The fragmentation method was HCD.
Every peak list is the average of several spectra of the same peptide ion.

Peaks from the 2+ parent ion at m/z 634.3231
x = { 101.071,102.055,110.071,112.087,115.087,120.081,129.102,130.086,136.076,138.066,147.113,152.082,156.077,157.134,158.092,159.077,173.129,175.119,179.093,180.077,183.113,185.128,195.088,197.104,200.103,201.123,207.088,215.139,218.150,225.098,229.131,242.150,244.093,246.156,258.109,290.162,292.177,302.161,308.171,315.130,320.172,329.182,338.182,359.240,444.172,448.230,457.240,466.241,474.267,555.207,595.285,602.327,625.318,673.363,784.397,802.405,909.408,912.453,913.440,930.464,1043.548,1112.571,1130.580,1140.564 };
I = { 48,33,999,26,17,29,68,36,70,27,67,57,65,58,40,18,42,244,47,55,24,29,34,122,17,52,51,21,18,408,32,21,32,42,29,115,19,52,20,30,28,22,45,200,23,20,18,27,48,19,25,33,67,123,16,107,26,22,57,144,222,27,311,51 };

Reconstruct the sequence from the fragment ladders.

The precursor sits at m/z 634.3231 with charge 2+, so the neutral mass is 1266.632 Da.

y series, read from the C-terminus, starting from water plus a proton (19.018):
y1 175.119: +156.101 = R
y2 246.156: +71.037 = A
y3 359.240: +113.084 = L/I
y4 474.267: +115.027 = D
y5 602.327: +128.060 = Q
y6 673.363: +71.036 = A
y7 802.405: +129.042 = E
y8 930.464: +128.059 = Q
y9 1043.548: +113.084 = L/I
y10 1130.580: +87.032 = S
Gap between the last y ion and the whole peptide (MH+): 137.06 = H

b series read N-terminus first; origin at a proton (1.007):
b2 225.098: +224.091 = a gap that fits H + S (order open)
b3 338.182: +113.084 = L/I
b4 466.241: +128.059 = Q
b5 595.285: +129.044 = E
b ion 909.408: +314.123 = a gap that fits Q + W (order open)
Going from the last b ion to the whole peptide (MH+ minus water): 340.22 = residues not identified by this step

The matching sequence is HSLQEAQDIAR, which has a calculated mass of 1266.632 Da. Caveat: nothing in these steps tells L from I.

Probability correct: 99%
Peak assignments: immonium Q at 101.071, immonium E at 102.055, immonium H at 110.071, immonium R-NH3 at 112.087, internal IA-CO at 157.134, y1-NH3 at 158.092, internal SL-CO at 173.129, y1 at 175.119, internal SL-H2O at 183.113, internal IA at 185.128, a2 at 197.104, internal AQ at 200.103, internal SL at 201.123, b2-H2O at 207.088, b2 at 225.098, y2-NH3 at 229.131, internal LQ at 242.150, internal QD at 244.093, y2 at 246.156, internal QE at 258.109, internal AQD at 315.130, b3-H2O at 320.172, internal SLQ at 329.182, b3 at 338.182, y3 at 359.240, internal EAQD at 444.172, b4-H2O at 448.230, y4-NH3 at 457.240, b4 at 466.241, y4 at 474.267, b5 at 595.285, y5 at 602.327, p-H2O 2+ at 625.318, y6 at 673.363, y7-H2O at 784.397, y7 at 802.405, b8 at 909.408, y8-H2O at 912.453, y8-NH3 at 913.440, y8 at 930.464, y9 at 1043.548, y10-H2O at 1112.571, y10 at 1130.580